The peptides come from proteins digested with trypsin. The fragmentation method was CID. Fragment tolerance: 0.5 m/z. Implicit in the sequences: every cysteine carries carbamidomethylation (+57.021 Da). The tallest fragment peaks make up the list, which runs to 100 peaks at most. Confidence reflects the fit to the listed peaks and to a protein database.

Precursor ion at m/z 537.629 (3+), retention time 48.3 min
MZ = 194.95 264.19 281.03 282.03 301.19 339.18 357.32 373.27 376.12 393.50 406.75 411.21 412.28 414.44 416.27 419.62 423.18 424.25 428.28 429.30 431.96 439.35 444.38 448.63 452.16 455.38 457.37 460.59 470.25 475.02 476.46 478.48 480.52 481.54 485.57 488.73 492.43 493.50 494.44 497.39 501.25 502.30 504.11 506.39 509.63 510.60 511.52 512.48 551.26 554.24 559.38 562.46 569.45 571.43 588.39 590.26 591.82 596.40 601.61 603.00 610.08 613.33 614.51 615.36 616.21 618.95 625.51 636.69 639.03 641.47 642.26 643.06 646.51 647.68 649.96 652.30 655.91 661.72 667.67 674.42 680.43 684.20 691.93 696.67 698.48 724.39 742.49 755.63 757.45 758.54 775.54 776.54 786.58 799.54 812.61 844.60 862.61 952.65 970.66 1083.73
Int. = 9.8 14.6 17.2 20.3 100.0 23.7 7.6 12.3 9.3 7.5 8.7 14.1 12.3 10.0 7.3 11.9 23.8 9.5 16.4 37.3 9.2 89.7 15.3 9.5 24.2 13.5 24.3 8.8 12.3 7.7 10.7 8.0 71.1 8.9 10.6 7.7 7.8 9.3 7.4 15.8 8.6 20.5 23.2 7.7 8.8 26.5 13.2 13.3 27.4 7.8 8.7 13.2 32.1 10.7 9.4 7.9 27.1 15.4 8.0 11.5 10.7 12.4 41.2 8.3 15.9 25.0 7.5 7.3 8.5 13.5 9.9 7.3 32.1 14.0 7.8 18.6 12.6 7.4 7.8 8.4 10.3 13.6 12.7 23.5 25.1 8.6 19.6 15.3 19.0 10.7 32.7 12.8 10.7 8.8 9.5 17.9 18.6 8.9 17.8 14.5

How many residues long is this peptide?
Length: 16 residues.

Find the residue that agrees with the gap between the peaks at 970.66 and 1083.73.
The distance between the peaks is 113.07, which fits the residue mass of leucine or isoleucine (L/I), 113.08.

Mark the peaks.
  301.19 y3 +PGK
  429.30 y4 +Q
  641.47 y6 +LV
  755.63 y8 +GG
  812.61 y9 +G
  406.75 y9^2
  571.43 y12^2 +VET
  691.93 y14^2 +QL
  357.32 b3 +EVQ
  470.25 b4 +L
  569.45 b5 +V
  799.54 b7 +ET
  970.66 b10 +GGG
  1083.73 b11 +L
  591.82 b12^2 +V
  655.91 b13^2 +Q
  339.18 b3-H2O
  457.37 y10^2 or b9^2
  680.43 b6-H2O or y7-H2O
  698.48 y7 or b6

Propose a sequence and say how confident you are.
EVQLVETGGGLVQPGK
Posterior probability: 99%

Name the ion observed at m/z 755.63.
The ion y8 accounts for m/z 755.63: the last 8 residues (GGLVQPGK), charge 1+.

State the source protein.
Ig-like domain-containing protein (A0ABK0LW85, Rattus norvegicus), residues 1 to 16.

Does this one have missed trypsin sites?
None.